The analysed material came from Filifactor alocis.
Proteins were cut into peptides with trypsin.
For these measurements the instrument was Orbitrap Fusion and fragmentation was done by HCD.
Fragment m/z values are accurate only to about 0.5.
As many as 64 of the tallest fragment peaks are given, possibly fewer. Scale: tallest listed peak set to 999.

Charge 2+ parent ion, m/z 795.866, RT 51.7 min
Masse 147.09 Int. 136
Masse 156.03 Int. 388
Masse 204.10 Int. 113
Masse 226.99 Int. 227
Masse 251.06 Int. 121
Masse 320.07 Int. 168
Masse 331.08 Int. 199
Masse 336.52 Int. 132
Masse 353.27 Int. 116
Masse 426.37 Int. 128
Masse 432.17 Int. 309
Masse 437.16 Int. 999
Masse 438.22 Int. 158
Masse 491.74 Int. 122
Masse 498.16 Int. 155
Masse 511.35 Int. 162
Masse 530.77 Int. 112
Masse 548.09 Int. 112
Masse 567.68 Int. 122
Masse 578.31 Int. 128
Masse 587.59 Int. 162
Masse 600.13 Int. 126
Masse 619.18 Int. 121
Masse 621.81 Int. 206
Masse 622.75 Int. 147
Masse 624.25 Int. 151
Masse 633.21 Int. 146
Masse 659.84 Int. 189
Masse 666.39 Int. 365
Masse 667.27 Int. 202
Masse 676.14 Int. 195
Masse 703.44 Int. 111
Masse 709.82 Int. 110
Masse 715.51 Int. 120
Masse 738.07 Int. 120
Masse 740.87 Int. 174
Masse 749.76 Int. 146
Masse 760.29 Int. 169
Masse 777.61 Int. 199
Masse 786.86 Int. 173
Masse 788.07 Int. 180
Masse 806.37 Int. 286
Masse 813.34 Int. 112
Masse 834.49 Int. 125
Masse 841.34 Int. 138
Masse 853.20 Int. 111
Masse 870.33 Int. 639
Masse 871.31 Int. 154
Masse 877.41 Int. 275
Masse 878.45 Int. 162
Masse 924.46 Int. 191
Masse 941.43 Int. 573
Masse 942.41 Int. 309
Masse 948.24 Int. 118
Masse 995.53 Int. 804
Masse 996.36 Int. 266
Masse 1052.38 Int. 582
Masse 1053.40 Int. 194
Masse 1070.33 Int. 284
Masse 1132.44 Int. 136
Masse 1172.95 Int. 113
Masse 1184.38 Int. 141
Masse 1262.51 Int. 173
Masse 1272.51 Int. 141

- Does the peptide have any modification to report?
  Yes. Modification list: oxidation on M9.

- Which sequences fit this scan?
  1. GVYSNEAGM[+15.9949]GTAPIAH [very high]

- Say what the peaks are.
  156.03 y1 | 226.99 y2 | 320.07 b3 | 437.16 y4 | 438.22 y4 isotope | 633.21 b6-NH3 | 666.39 y7 | 667.27 y7 isotope | 760.29 b8-H2O | 786.86 precursor-H2O 2+ | 813.34 y8 | 870.33 y9 | 871.31 y9 isotope | 941.43 y10 | 942.41 y10 isotope | 1070.33 y11 | 1184.38 y12

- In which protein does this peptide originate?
  Amino acid carrier protein (agcS, D6GT03), residues 292 to 307.

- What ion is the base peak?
  m/z 437.16 represents y4, namely the last 4 residues (PIAH), charge 1+.

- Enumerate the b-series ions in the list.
  b3.